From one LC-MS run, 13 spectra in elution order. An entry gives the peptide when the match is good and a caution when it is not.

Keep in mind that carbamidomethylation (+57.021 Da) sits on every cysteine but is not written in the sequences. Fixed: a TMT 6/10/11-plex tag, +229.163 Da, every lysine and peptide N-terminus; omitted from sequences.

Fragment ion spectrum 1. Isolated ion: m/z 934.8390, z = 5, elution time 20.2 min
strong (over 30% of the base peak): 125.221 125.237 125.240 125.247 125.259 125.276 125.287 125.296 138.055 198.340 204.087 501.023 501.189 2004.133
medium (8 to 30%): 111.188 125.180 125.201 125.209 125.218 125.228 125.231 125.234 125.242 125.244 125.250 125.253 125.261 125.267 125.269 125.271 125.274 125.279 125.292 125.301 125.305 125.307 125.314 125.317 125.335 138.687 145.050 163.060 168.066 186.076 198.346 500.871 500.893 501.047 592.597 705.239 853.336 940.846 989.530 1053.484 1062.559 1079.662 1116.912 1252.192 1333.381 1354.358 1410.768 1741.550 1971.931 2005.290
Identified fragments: -
Best hit: unknown

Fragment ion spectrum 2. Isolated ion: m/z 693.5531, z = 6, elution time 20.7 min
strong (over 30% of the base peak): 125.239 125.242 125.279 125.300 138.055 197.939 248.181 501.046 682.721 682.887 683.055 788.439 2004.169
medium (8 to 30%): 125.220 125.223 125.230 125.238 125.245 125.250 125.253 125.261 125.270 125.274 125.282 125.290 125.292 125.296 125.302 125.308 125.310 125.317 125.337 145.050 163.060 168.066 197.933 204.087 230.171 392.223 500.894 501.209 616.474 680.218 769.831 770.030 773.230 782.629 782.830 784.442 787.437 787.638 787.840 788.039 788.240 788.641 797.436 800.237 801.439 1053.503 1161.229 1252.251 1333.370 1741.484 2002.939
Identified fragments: -
Best hit: unknown

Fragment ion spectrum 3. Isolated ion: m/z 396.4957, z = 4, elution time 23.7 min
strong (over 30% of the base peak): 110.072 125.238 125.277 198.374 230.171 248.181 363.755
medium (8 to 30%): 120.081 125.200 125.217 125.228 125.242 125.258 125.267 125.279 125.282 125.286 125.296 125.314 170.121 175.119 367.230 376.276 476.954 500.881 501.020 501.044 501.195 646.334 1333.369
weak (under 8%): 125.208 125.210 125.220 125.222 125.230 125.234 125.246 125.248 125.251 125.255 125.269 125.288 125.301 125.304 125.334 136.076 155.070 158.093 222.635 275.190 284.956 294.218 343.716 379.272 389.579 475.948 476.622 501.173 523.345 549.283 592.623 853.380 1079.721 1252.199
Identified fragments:
y1+ +R 175.119
y4+ +CLT 549.283
y5+ +P 646.334
b1++ +K 294.218
y1-NH3+ 158.093
b2-NH3++ 363.755
whole tag 230.171
Best hit: KRPPPCLTR (prob. 65%)

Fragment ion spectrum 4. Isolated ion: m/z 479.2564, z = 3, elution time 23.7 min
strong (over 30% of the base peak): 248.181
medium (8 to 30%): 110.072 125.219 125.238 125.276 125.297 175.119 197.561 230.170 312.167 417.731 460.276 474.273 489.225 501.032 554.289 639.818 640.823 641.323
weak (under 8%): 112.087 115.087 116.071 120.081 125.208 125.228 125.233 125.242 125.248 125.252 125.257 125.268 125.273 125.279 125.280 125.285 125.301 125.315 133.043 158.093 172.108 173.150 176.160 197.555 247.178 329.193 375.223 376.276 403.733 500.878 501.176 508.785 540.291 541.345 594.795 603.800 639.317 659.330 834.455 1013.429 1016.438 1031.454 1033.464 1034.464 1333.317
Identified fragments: -
Best hit: no reliable match

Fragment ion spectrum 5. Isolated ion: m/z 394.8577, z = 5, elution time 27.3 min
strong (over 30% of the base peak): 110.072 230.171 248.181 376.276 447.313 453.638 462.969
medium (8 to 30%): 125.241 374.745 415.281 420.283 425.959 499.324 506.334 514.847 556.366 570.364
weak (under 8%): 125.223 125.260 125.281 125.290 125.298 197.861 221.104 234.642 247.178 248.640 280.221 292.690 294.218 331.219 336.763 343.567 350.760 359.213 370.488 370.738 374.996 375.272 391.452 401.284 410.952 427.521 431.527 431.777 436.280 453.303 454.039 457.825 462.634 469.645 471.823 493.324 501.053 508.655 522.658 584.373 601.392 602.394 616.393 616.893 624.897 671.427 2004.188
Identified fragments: -
Best hit: none found

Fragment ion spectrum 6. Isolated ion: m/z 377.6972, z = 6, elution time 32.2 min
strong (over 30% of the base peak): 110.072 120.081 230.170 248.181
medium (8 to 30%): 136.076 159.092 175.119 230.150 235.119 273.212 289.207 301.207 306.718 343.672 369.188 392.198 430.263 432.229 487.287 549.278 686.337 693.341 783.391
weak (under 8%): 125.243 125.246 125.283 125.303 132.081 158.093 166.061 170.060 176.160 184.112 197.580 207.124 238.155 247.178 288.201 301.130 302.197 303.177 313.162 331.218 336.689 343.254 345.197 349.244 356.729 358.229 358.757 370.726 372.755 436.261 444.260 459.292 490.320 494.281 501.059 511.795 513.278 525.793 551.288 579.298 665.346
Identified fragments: -
Best hit: unknown

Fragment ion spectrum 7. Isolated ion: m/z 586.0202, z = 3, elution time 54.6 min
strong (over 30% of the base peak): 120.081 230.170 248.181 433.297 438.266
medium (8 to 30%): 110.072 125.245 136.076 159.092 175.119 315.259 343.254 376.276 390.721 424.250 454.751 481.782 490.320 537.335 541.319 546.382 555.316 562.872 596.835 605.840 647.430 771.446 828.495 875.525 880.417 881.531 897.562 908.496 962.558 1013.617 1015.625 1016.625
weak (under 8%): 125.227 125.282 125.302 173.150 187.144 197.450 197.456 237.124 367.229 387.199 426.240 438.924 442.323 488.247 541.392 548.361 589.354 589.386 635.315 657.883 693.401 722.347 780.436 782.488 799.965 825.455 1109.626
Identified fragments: -
Best hit: unknown

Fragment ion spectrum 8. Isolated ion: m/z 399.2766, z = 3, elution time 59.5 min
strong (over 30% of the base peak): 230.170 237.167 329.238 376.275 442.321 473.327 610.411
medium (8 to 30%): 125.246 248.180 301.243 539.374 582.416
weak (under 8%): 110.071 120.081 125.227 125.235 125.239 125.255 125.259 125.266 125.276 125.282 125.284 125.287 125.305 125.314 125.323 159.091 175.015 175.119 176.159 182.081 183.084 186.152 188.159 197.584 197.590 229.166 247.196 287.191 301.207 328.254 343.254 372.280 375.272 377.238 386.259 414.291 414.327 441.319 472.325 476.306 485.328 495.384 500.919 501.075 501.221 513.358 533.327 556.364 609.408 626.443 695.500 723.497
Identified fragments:
y1+ +K 376.275
y2+ +P 473.327
y2++ 237.167
b1+ +V 329.238
b2+ +L 442.321
b3+ +P 539.374
b4+ +A 610.411
b5+ +I 723.497
a1+ 301.243
a2+ 414.327
a4+ 582.416
a5+ 695.500
whole tag 230.170
Best hit: VLPAIPK (prob. 80%)

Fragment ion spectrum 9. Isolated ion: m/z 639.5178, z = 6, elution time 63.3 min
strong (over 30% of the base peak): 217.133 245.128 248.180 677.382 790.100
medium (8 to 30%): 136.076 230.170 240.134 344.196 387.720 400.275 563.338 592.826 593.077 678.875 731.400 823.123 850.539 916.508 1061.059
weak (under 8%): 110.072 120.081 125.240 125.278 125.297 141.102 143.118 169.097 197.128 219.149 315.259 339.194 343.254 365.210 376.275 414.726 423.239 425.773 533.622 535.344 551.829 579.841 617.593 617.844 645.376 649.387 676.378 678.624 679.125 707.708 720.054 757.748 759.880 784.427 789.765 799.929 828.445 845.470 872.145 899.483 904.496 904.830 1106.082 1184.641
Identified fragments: -
Best hit: unknown

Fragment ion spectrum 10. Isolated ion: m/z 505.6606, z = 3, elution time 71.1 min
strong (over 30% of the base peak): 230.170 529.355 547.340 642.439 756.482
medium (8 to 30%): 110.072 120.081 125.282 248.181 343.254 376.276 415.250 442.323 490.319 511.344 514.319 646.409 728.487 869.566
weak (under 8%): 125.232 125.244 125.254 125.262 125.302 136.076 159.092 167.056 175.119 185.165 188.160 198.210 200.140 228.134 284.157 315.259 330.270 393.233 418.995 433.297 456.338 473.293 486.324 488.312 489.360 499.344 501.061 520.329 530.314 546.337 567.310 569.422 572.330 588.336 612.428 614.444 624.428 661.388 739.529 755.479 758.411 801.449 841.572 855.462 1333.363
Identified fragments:
y1+ +K 376.276
y2+ +N 490.319
y3+ +G 547.340
y4+ +V 646.409
b1+ +L 343.254
b2+ +V 442.323
b3+ +S 529.355
b4+ +L 642.439
b5+ +N 756.482
b6+ +L 869.566
y2-NH3+ 473.293
y3-NH3+ 530.314
b3-H2O+ 511.344
b4-H2O+ 624.428
a1+ 315.259
a4+ 614.444
a5+ 728.487
a6+ 841.572
int. LN-CO 200.140
int. LN 228.134
whole tag 230.170
Best hit: LVSLNLVGNK (prob. 99%)
Calculated mass: 1513.9598 Da; Matched intensity: 66%; Stretches of unproven order: none

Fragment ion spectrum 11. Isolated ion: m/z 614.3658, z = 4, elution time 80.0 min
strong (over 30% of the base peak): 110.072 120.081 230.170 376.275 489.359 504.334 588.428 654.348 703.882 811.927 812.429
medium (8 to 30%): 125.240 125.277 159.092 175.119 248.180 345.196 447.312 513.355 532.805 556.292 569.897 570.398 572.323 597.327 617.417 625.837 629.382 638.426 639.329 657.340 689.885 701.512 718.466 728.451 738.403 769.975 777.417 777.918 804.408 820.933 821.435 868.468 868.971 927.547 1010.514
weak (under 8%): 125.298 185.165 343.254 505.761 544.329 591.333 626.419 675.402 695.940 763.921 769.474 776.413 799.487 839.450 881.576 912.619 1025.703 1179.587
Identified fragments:
y1+ +K 376.275
y2+ +L 489.359
y3+ +V 588.428
y4+ +L 701.512
b1+ +I 343.254
b4+ +SQA 629.382
b5+ +V 728.451
b6+ +A 799.487
b8+ +GA 927.547
b9++ +H 532.805
b10++ +E 597.327
b11++ +G 625.837
b12++ +G 654.348
b13++ +V 703.882
b14++ +F 777.417
b15++ +S 820.933
b15-H2O++ 811.927
b16-H2O++ 868.468
H immonium 110.072
F immonium 120.081
whole tag 230.170
b14++ iso1 777.918
b15-H2O++ iso1 812.429
b15++ iso1 821.435
b16-H2O++ iso1 868.971
Best hit: ISQAVAGAHEGGVFSLLVLK (prob. 99%)
Calculated mass: 2453.4412 Da; Matched intensity: 64%; Stretches of unproven order: S2-A4, G7-A8

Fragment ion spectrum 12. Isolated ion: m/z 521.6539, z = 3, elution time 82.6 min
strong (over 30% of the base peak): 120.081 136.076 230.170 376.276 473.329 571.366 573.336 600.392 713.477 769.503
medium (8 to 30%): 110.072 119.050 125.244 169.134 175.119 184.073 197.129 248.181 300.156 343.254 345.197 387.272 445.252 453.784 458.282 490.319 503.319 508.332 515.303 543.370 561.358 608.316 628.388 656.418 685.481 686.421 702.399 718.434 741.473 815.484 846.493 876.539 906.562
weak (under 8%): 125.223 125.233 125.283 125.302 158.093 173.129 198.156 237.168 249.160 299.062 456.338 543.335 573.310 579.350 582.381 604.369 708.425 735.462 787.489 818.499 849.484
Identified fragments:
y1+ +K 376.276
y2+ +P 473.329
y2++ 237.168
y3+ +M 604.369
b1+ +D 345.197
b2+ +I 458.282
b3+ +L 571.366
b4+ +F 718.434
b5+ +Q 846.493
a3+ 543.370
a5+ 818.499
F immonium 120.081
whole tag 230.170
Best hit: DILFQLMPK (prob. 90%)
Calculated mass: 1561.9308 Da; Matched intensity: 32%; Stretches of unproven order: none
Looks chimeric with: LISGLYLGELVR, 3+, precursor 521.32. Ions: y1+ 175.119, y3+ 387.272, b2+ 456.338, y5+ 573.336, b4+ 600.392, y6+ 686.421, b5+ 713.477, y7+ 849.484, b6+ 876.539

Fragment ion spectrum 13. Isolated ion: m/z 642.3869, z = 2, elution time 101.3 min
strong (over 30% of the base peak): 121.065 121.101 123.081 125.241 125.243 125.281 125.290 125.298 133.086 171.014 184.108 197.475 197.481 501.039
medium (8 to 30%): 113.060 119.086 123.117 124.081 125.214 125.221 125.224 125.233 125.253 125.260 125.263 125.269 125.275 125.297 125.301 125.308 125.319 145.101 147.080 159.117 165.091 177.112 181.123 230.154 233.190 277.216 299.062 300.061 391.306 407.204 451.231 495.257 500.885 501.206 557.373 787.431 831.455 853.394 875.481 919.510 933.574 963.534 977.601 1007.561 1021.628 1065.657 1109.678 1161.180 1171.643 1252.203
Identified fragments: -
Best hit: none found

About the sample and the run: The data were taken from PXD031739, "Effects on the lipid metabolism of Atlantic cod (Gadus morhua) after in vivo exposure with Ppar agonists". Sample from Gadus morhua. Juvenile male Atlantic cod were injected with the Ppar agonists WY-14,643 or GW501516 at low and high dose, or with solvent control. Liver proteomics with TMT 10-plex labelling was used to study effects on lipid metabolism. Liver lysed in urea, trypsin digested, TMT 10-plex labelled, high-pH reversed-phase fractionated into 8 fractions, 2-hour nano-LC gradient, Q Exactive HF. The sample: material: liver. Proteins were proteolysed with trypsin. Fragmented by HCD.